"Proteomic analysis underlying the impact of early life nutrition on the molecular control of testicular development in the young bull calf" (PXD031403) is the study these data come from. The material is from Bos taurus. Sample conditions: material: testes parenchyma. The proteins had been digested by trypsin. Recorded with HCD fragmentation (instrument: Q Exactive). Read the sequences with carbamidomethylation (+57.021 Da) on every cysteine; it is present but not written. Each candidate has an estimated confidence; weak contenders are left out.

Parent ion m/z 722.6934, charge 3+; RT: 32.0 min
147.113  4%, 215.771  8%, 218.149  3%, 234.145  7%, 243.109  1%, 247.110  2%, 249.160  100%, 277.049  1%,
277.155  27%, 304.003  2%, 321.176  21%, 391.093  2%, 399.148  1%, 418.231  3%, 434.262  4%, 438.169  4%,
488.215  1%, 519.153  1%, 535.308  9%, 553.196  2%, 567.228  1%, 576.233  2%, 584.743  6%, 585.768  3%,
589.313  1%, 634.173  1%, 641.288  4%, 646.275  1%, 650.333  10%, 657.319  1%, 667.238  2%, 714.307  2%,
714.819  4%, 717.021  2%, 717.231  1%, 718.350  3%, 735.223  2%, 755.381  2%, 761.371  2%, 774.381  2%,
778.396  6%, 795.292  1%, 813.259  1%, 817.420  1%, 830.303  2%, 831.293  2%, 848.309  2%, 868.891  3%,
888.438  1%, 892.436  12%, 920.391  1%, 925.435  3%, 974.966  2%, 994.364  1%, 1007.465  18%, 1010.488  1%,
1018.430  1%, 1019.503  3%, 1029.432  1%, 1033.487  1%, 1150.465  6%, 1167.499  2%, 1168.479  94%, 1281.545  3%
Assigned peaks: 147.113 (y1), 218.149 (y2), 657.319 (b6), 717.021 (parent-NH3+++), 755.381 (y13++), 868.891 (b15++), 925.435 (b16++), 974.966 (b17++), 1010.488 (b18++), 1019.503 (y18++)
Leading candidate: KGQEVDYEGSRTQEEIVAK, highly likely
Mods: none
Chemical formula: C91H148N26O35
Calculated mass: 2165.0600 Da
Mass error: -0.8 ppm
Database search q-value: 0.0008
Taxon: Bos taurus